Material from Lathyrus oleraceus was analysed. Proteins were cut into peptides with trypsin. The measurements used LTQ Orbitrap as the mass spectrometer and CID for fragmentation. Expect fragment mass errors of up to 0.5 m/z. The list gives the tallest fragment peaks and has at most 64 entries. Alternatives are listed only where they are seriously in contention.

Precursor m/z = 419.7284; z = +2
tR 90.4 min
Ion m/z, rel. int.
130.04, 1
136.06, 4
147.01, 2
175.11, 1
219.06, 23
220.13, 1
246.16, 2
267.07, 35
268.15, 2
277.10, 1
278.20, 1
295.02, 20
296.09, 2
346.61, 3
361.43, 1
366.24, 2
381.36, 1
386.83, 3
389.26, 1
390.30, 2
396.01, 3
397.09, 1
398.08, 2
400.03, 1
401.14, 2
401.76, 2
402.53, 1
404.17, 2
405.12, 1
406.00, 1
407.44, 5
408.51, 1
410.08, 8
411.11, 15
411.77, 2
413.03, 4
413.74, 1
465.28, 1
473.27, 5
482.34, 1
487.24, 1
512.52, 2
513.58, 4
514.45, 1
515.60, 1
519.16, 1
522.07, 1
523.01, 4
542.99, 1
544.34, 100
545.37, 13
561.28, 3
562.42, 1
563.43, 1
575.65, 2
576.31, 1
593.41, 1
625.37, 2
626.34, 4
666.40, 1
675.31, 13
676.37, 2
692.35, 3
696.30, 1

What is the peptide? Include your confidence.
YMANIVK [near certain, 98%]

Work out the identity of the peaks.
- y1, 147.01
- y4, 473.27
- y5, 544.34
- y6, 675.31
- b2, 295.02
- b6, 692.35
- a2, 267.07
- y5 isotope, 545.37
- y6 isotope, 676.37

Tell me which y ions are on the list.
y1, y4, y5 and y6.